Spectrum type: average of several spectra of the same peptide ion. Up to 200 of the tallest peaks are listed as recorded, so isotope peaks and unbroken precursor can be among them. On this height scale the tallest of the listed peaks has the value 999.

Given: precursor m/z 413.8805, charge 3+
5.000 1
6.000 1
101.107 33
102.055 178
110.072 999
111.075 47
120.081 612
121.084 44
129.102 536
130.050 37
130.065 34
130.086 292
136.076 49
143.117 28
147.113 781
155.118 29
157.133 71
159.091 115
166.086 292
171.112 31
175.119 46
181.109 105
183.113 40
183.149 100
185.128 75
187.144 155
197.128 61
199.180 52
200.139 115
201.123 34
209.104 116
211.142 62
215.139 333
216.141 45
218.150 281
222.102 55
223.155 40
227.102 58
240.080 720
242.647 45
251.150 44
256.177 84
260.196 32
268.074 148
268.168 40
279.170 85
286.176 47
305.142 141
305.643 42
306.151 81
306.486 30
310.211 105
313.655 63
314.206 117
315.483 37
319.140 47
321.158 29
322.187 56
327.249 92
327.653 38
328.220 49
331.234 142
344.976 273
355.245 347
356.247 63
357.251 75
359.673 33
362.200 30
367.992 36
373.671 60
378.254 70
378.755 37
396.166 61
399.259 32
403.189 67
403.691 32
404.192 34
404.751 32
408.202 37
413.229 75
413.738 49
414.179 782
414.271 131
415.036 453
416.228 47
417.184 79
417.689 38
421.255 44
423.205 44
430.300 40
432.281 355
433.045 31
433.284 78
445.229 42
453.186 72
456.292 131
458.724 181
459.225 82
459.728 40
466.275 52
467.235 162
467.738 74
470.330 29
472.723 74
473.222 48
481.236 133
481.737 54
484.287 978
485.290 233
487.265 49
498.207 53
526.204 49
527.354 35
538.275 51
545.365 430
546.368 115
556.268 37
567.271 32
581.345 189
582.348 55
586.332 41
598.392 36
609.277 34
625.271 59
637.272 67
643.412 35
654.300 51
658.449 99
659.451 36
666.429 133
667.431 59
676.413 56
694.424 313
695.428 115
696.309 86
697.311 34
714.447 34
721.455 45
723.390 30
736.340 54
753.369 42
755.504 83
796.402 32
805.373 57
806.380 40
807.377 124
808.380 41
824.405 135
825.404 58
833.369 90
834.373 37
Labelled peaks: 166.09 y1 +F | 279.17 y2 +I | 416.23 y3 +H | 487.27 y4 +A | 586.33 y5 +V | 723.39 y6 +H | 362.20 y6 2+ | 556.27 y9 2+ +DSW | 654.30 b5 | 327.65 b5 2+ | 753.37 b6 +V | 824.41 b7 +A | 481.24 b8 2+ +H | 227.10 b2-NH3 | 637.27 b5-NH3 | 319.14 b5-NH3 2+ | 736.34 b6-NH3 | 807.38 b7-NH3 | 472.72 b8-NH3 2+ | 101.11 a1 | 796.40 a7 | 408.20 parent-NH3 3+ | 322.19 int. AHI | 421.26 int. VAHI | 445.23 int. HVAH | 526.20 int. DSWH | 110.07 imm. H | 120.08 imm. F | 159.09 imm. W | 111.08 imm. H iso1 | 121.08 imm. F iso1 | 473.22 b8-NH3 2+ iso1 | 481.74 b8 2+ iso1 | 808.38 b7-NH3 iso1 | 825.40 b7 iso1
Assignment: KDSWHVAHIF, near certain, 99%
PTMs: none | Chemical formula: C59H82N16O14 | Monoisotopic mass: 1238.6196 Da | Bond coverage: 7 of 9 | Protein's organism: Escherichia coli

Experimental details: The sample was sourced from Escherichia coli. Tandem mass spectra were obtained by HCD.